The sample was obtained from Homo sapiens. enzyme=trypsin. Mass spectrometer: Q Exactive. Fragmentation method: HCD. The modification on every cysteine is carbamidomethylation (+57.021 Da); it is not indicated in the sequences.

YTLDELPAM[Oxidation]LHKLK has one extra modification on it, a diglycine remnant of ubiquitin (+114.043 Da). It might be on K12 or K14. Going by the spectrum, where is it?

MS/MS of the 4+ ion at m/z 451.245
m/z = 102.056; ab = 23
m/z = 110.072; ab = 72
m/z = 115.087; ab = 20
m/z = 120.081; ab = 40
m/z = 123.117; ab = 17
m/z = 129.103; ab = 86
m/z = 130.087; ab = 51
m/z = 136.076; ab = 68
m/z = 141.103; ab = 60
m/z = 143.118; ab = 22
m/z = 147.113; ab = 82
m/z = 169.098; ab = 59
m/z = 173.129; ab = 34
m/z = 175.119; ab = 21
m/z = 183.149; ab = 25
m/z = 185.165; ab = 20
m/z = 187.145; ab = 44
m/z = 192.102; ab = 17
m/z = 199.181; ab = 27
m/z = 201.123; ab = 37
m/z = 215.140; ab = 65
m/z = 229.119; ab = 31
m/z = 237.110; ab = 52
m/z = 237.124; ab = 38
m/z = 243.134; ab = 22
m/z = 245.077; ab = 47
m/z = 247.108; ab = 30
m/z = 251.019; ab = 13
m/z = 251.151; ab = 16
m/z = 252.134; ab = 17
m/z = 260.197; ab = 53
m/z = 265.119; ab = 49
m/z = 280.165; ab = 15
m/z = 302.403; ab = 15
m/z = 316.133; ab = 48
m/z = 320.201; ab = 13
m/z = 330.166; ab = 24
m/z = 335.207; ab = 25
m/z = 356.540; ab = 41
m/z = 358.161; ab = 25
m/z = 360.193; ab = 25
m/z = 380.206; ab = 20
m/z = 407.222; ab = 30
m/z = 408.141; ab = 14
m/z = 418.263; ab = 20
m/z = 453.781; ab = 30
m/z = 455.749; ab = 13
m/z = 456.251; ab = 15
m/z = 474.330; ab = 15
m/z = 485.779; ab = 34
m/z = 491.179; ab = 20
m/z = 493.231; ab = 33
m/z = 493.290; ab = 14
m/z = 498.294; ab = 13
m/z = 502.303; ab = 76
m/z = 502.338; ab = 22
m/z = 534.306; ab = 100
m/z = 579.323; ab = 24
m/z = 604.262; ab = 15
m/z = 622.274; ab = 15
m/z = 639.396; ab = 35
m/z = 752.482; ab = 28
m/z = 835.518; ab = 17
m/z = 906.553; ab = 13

The location is K12: YTLDELPAM[Oxidation]LHK[GG]LK. The modification must be on K12, not on K14, to fit y1 at 147.113 and y2 at 260.197.

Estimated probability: 99%
Peak annotations:
y8++	534.306
y1-H2O	129.103
y1	147.113
immonium H	110.072
immonium Y	136.076
y2	260.197
y1-NH3	130.087
b2	265.119
int(PAM[Oxidation])	316.133
y8+++	356.540
a2	237.124
y4	639.396
y7++	485.779
b4	493.231
y7-CH4SO++	453.781
b2-H2O	247.108
y5	752.482
int(LDE)	358.161
b3-H2O	360.193
int(TLD)	330.166
immonium E	102.056
y3	502.338
y6-CH4SO	835.518
b5-H2O	604.262
b5	622.274
int(LHK[GG])	493.290
y7-CH4SO	906.553
y4++	320.201